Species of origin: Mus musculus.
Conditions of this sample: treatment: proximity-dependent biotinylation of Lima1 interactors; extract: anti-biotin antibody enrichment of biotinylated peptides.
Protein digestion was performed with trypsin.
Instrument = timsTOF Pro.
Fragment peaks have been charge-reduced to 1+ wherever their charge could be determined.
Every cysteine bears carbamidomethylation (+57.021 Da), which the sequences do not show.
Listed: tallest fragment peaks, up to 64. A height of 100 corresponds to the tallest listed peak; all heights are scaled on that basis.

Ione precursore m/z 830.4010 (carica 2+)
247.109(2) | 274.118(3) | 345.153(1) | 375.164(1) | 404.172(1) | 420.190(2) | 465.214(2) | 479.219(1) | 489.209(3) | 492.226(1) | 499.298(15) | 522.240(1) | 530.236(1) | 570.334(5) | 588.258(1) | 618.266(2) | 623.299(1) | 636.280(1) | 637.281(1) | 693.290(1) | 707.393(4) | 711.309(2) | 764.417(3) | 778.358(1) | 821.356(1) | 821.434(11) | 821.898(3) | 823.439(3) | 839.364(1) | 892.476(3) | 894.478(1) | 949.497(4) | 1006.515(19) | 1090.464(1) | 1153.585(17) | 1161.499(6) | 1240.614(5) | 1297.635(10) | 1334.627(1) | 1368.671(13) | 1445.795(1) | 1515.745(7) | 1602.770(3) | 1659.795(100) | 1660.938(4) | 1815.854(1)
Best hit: GSFAGSFGGAGGHAPGVAR
Match confidence: confident, 99%
Other contenders: -
Modifications: none; Molecular formula: C72H106N24O22; Explained intensity: 88%; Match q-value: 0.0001; From protein: Heterogeneous nuclear ribonucleoprotein M (Hnrnpm, Q9D0E1); Protein positions: 631-649; Species: Mus musculus; Specificity: one end was not made by the enzyme; Residues the ladder does not order: P15-R19
Fragment ions:
247.109(2) <unknown> | 274.118(3) <b3-H2O> | 345.153(1) <b4-H2O> | 375.164(1) <unknown> | 404.172(1) <unknown> | 420.190(2) <b5> | 465.214(2) <unknown> | 479.219(1) <unknown> | 489.209(3) <b6-H2O> | 492.226(1) <unknown> | 499.298(15) <y5> | 522.240(1) <unknown> | 530.236(1) <unknown> | 570.334(5) <y6> | 588.258(1) <unknown> | 618.266(2) <unknown> | 623.299(1) <unknown> | 636.280(1) <b7-H2O> | 637.281(1) <unknown> | 693.290(1) <b8-H2O> | 707.393(4) <y7> | 711.309(2) <b8> | 764.417(3) <y8> | 778.358(1) <unknown> | 821.356(1) <b10-H2O> | 821.434(11) <y9> | 821.898(3) <unknown> | 823.439(3) <unknown> | 839.364(1) <b10> | 892.476(3) <y10> | 894.478(1) <unknown> | 949.497(4) <y11> | 1006.515(19) <y12> | 1090.464(1) <b13> | 1153.585(17) <y13> | 1161.499(6) <b14> | 1240.614(5) <y14> | 1297.635(10) <y15> | 1334.627(1) <unknown> | 1368.671(13) <y16> | 1445.795(1) <unknown> | 1515.745(7) <y17> | 1602.770(3) <y18> | 1659.795(100) <prec> | 1660.938(4) <unknown> | 1815.854(1) <unknown>